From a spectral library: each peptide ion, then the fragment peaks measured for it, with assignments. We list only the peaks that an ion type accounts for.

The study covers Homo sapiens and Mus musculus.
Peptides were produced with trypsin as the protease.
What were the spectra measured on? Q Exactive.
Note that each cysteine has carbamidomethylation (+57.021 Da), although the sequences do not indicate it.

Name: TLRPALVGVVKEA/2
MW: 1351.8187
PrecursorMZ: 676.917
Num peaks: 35
101.107 18 immonium K
102.055 23 immonium E
187.143 43 a2
201.086 170 y2-H2O
215.139 23 b2
219.097 40 y2
228.170 304 int VK
240.134 103 int KE-H2O
256.166 17 int VGV
258.145 35 int KE
329.181 19 y3-H2O
330.165 25 y3-NH3
347.191 445 y3
357.213 44 int VKE
371.240 133 b3
376.243 24 b7^2
404.755 168 b8^2
446.260 97 y4
454.289 97 b9^2
503.824 21 b10^2
537.339 20 int PALVGV
602.347 30 y6
623.387 196 b12-H2O^2
632.391 572 b12^2
652.414 75 b6
667.911 89 prec-H2O^2
723.490 36 a7
751.482 133 b7
808.503 403 b8
879.575 270 a9
907.570 748 b9
978.644 471 a10
982.593 37 y10
1006.638 999 b10
1134.734 120 b11
Probability correct: 0.99

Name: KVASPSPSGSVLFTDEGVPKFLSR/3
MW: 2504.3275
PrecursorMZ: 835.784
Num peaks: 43
175.119 67 y1
185.092 58 int SP
217.081 51 int TD
226.155 80 int PK
242.149 54 b5^2
262.151 49 y2
299.208 105 b3
358.244 71 a4
368.229 106 b4-H2O
374.228 336 y6^2
386.240 130 b4
440.728 51 b10-H2O^2
452.275 80 y8^2
490.264 70 b11-H2O^2
516.796 76 y9^2
522.306 126 y4
570.324 66 b6
624.831 59 y11^2
629.346 77 b13^2
698.365 76 y12^2
698.867 112 y12^2 isotope
737.385 53 b15^2
747.451 999 y6
821.911 48 b17-NH3^2
830.114 197 prec-NH3^3
846.519 59 y7
880.453 75 b10-H2O
898.462 83 b10
903.543 249 y8
968.513 287 y18^2
997.532 269 b11
1032.584 186 y9
1051.552 63 y20-H2O^2
1060.557 363 y20^2
1104.062 118 y21^2
1110.610 287 b12
1139.581 121 y22^2
1147.606 210 y10
1248.661 330 y11
1257.676 82 b13
1395.719 271 y12
1508.793 109 y13
1758.888 55 b18
Probability correct: 0.99

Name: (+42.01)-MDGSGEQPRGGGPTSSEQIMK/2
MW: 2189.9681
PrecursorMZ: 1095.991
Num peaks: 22
278.152 693 y2
346.108 159 b3
391.233 315 y3
415.127 112 b4-H2O
433.140 255 b4
472.147 102 b5-H2O
502.272 150 y4-NH3
519.294 267 y4
619.200 165 b6
722.856 160 y14^2
943.439 163 y19-NH3^2
951.951 999 y19^2
1009.468 193 y20^2
1086.989 278 prec-H2O^2
1369.584 129 b14
1427.683 142 y14-NH3
1444.739 171 y14
1543.651 149 b16
1544.664 173 b16 isotope
1672.688 419 b17
1800.768 464 b18
1913.816 459 b19
Probability correct: 0.99

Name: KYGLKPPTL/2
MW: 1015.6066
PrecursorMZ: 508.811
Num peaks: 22
74.061 31 immonium T
84.081 999 immonium K-NH3
86.097 410 immonium L/I
101.108 78 a1
132.102 25 y1
136.076 224 immonium Y
233.149 23 y2
274.155 31 b2-H2O
275.139 37 b2-NH3
292.166 52 b2
330.203 55 y3
396.259 23 int GLKP
409.245 66 y4-H2O
427.255 762 y4
443.264 25 b8^2
462.270 42 b4
499.806 27 prec-H2O^2
500.295 64 prec-NH3^2
555.349 35 y5
590.364 36 b5
725.456 106 y7
888.517 72 y8
Probability correct: 0.99